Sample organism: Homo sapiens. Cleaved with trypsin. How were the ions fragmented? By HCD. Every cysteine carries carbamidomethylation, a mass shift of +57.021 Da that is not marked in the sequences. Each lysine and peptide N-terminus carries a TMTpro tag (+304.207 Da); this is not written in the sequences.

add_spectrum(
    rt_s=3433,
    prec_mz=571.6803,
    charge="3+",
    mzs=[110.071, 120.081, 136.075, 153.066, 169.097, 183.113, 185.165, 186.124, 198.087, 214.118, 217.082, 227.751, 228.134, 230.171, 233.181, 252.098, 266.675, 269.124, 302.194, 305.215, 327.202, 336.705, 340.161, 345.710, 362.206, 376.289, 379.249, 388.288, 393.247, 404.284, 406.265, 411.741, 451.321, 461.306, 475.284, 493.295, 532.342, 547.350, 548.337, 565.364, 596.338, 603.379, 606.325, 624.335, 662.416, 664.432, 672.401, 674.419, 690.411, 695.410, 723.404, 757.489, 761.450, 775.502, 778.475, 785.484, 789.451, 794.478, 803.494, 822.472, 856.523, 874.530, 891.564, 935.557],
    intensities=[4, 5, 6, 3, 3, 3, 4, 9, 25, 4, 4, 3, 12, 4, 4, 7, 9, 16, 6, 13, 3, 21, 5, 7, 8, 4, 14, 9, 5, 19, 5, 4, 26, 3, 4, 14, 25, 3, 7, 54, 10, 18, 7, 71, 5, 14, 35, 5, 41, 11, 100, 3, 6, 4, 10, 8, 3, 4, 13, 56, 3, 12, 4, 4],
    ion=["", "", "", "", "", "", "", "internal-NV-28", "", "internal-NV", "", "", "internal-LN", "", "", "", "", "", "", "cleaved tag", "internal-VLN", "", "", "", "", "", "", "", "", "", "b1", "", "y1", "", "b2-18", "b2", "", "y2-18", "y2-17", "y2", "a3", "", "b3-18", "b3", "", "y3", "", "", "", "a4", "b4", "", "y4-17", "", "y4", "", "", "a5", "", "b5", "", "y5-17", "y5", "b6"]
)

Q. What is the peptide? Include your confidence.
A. {"TSMVVLNVNK": "99%"}

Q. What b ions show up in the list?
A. b1, b2, b3, b4, b5 and b6.

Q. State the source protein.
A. Supervillin (SVIL, O95425), residues 1910 to 1919.

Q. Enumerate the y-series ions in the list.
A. y1, y2, y3, y4 and y5.

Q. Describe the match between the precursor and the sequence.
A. The calculated m/z equals 571.6790; accordingly, the error equals +2.3 ppm.